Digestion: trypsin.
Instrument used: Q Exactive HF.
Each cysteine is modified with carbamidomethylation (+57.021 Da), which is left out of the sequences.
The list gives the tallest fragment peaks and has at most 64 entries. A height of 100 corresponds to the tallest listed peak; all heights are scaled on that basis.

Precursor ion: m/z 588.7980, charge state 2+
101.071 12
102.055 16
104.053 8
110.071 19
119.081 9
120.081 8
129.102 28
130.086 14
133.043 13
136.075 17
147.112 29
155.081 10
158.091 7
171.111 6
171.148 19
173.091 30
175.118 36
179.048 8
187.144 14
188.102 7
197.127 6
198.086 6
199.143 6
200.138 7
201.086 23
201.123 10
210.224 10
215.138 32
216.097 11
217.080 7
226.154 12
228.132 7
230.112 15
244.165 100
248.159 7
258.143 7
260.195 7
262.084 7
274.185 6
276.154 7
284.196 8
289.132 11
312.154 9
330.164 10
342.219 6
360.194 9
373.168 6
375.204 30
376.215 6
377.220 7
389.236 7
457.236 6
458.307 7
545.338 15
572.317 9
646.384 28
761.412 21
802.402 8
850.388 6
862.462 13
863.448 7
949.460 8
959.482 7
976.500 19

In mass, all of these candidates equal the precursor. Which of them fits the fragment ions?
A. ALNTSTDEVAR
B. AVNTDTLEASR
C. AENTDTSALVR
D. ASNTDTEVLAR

C
The b and y ions that match come to 1 for A, 2 for B, 9 for C and 2 for D.

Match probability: 99%
Fragment ions: y_1 175.118, y_2 274.185, y_4 458.307, y_5 545.338, y_6 646.384, y_7 761.412, y_8 862.462, y_9 976.500, b_2 201.086, y_1-NH3 158.091, y_9-NH3 959.482, a_2 173.091, ALV internal 284.196, immonium E 102.055